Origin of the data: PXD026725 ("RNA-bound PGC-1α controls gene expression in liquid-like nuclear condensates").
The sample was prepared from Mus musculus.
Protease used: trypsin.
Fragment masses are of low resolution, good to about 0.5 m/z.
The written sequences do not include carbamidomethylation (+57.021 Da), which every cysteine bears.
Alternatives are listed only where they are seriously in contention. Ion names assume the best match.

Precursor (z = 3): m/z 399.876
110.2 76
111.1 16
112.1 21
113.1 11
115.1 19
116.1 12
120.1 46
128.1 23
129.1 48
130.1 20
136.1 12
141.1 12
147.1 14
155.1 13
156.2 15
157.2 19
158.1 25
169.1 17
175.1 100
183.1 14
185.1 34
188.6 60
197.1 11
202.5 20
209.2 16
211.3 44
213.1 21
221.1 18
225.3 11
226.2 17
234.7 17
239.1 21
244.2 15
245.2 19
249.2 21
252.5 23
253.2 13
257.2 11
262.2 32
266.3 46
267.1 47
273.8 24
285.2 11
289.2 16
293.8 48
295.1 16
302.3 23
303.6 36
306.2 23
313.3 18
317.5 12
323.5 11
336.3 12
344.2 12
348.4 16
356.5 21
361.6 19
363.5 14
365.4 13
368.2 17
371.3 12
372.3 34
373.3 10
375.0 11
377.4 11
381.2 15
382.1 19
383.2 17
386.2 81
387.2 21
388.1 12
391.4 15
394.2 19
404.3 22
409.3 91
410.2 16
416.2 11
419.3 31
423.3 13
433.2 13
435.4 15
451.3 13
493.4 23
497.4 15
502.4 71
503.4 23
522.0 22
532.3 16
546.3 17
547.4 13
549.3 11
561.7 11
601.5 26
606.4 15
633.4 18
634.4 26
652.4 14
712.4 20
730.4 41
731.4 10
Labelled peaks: 110.2: immonium H; 112.1: b1; 169.1: b2; 175.1: y1; 185.1: y3^2; 451.3: y9^2; 497.4: y5
Proposed peptides:
1. [Gln->pyro-Glu]-QGAGLHGPAGPPR: 0.70
Measured neutral mass: 1196.606 Da